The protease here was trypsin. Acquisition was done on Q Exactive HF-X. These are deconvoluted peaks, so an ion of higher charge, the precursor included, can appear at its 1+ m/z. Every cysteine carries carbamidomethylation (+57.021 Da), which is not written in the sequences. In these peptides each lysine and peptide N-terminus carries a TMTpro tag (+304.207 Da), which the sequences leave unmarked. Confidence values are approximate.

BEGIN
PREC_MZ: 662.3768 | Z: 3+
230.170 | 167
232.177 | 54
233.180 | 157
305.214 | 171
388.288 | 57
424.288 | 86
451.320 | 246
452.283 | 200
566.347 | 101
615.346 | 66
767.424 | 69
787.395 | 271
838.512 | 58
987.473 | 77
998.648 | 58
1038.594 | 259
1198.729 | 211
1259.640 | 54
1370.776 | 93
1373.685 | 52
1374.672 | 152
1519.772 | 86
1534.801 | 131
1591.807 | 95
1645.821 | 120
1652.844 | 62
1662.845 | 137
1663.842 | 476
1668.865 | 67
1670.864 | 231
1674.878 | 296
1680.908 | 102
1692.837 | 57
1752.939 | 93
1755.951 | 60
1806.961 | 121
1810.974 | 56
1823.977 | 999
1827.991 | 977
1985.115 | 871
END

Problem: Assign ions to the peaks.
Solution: 305.214 tag ion; 424.288 a1; 451.320 y1; 452.283 b1; 566.347 y2; 615.346 b2; 767.424 y8²⁺; 787.395 b4; 987.473 b6; 998.648 y3; 1198.729 y5; 1370.776 y7; 1534.801 b8; 1985.115 parent

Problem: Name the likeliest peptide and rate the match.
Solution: FYGDAEKDK (99%)